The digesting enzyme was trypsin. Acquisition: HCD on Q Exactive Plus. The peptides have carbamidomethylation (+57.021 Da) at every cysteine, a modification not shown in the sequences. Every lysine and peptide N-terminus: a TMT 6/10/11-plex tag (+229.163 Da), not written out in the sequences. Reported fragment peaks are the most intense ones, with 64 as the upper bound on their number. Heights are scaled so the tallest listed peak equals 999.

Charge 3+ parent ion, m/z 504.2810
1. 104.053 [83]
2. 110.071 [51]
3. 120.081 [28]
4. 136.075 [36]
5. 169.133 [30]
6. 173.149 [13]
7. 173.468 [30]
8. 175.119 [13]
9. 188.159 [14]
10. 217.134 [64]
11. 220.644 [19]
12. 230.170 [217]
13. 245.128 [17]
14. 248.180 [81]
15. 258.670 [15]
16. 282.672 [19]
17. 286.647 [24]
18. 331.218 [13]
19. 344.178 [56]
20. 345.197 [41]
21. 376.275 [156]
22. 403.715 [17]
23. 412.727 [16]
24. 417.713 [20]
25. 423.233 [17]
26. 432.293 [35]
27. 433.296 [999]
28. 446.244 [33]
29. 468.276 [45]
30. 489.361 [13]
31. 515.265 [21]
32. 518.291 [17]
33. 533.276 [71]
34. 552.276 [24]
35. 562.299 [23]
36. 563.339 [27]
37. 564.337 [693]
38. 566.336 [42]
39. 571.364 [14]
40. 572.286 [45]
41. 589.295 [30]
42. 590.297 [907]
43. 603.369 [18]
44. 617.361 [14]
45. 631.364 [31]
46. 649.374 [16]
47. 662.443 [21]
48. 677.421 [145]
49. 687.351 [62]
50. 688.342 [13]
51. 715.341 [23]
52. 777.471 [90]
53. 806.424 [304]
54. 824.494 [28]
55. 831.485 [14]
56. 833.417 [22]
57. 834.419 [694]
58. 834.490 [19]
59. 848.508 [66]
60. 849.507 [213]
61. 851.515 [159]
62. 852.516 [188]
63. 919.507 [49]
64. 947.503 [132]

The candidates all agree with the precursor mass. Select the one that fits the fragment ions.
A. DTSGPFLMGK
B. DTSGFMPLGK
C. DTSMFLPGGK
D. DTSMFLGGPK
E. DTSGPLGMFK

Chosen: A (DTSGPFLMGK).

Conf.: high, 99%
Matched peaks: 376.275 -> y1 +K | 433.296 -> y2 +G | 564.337 -> y3 +M | 282.672 -> y3²⁺ | 677.421 -> y4 +L | 824.494 -> y5 +F | 345.197 -> b1 +D | 446.244 -> b2 +T | 533.276 -> b3 +S | 590.297 -> b4 +G | 687.351 -> b5 +P | 834.419 -> b6 +F | 947.503 -> b7 +L | 515.265 -> b3-H2O | 572.286 -> b4-H2O | 562.299 -> a4 | 806.424 -> a6 | 919.507 -> a7 | 217.134 -> PF-CO internal | 245.128 -> PF internal | 104.053 -> M immonium | 120.081 -> F immonium | 230.170 -> tag ion